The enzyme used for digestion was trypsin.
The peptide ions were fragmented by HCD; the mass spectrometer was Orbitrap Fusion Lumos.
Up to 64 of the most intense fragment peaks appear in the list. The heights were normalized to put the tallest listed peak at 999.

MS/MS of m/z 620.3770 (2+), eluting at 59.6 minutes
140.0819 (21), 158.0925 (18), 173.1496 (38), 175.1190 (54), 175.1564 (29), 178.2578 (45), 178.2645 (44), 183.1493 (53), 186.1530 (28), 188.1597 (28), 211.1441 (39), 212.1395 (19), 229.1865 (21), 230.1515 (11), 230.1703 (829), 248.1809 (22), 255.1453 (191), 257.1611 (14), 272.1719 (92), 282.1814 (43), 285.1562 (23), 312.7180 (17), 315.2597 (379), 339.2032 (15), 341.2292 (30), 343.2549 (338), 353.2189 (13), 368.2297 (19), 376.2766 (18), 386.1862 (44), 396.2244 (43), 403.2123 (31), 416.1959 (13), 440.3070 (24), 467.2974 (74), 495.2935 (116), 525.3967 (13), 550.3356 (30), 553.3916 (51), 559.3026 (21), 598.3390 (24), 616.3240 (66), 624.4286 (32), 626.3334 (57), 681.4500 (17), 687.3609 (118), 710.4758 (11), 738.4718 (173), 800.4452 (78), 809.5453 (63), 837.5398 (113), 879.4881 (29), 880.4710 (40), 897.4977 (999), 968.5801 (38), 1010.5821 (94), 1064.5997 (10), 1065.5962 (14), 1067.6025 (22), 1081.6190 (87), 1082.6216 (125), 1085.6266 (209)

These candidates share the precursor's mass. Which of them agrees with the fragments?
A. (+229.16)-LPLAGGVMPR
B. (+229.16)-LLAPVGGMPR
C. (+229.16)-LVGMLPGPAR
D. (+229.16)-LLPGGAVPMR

Answer: A
b and y ions matched: 16 for A, 9 for B, 3 for C and 8 for D.

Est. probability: 99%
Ion assignments: 897.50 = y(9), 230.17 = tag ion, 315.26 = a(1), 343.25 = b(1), 255.15 = y(2)-NH3, 738.47 = b(6), 687.36 = y(7), 495.29 = PLAGGV internal, 837.54 = b(7), 272.17 = y(2), 800.45 = y(8), 616.32 = y(6), 809.55 = a(7), 175.12 = y(1), 183.15 = PL-CO internal, 553.39 = b(3), 386.19 = y(3)-NH3, 396.22 = PLAGG internal, 282.18 = PLA internal, 880.47 = y(9)-NH3, 211.14 = PL internal, 968.58 = b(8), 624.43 = b(4), 403.21 = y(3), 440.31 = b(2), 285.16 = AGGV internal, 559.30 = y(5), 158.09 = y(1)-NH3, 681.45 = b(5), 339.20 = PLAG internal, 525.40 = a(3), 710.48 = a(6)